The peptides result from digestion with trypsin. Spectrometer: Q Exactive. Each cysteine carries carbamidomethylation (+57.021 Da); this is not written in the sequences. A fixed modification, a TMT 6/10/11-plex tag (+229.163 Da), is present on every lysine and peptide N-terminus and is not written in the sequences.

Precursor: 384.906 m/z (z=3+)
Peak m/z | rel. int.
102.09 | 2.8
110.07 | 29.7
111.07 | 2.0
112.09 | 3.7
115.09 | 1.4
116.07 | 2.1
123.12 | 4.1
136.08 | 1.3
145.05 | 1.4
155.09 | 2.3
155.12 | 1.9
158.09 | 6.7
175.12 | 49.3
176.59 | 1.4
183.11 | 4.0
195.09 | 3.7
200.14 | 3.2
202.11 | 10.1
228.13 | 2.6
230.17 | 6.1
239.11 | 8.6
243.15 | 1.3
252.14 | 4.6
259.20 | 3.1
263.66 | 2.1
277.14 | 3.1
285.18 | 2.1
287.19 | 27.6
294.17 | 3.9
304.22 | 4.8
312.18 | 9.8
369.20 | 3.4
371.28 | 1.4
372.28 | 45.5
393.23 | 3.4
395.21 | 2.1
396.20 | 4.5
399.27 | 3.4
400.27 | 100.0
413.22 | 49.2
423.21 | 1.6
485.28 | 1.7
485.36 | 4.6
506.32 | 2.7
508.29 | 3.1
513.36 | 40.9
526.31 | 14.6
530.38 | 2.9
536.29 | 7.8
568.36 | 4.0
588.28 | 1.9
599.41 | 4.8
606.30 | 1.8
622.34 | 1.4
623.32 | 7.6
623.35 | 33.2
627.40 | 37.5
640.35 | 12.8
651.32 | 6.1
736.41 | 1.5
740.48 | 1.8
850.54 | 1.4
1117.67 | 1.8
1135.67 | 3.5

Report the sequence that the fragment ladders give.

Converting the precursor at m/z 384.906 (3+) to neutral mass gives 1151.696 Da.

Take water plus a proton (19.018) as the start and read the y series from the C-terminus:
y1 175.12: +156.10 = R
y2 312.18: +137.06 = H
y3 413.22: +101.04 = T
y4 526.31: +113.09 = L/I
y5 640.35: +114.04 = N
From the final y ion to the whole peptide (MH+): 512.35 = an unresolved gap

Reading from the N-terminal end, the b series starts at a proton (1.007):
b1 287.19: +286.18 = G with the terminal +229.16
b2 400.27: +113.08 = L/I
b3 513.36: +113.09 = L/I
b4 627.40: +114.04 = N
b5 740.48: +113.08 = L/I
Mass difference, last b ion to MH+ minus H2O: 394.21 = an unresolved gap

Matched peptide: GILNLTHR. Calculated mass: 1151.698 Da. Note that the steps do not separate L from I.

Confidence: 0.99
Identified fragments: y1 175.12 | y2 312.18 | y3 413.22 | y4 526.31 | y4^2+ 263.66 | y5 640.35 | b1 287.19 | b2 400.27 | b3 513.36 | b4 627.40 | b5 740.48 | y1-NH3 158.09 | y2-H2O 294.17 | y3-H2O 395.21 | y3-NH3 396.20 | y4-H2O 508.29 | y5-H2O 622.34 | y5-NH3 623.32 | y6-NH3 736.41 | a1 259.20 | a2 372.28 | a3 485.36 | a4 599.41 | internal-LN-CO 200.14 | internal-LN 228.13 | internal-TH 239.11 | immonium H 110.07 | immonium R-NH3 112.09 | tag ion 230.17 | immonium H 13C 111.07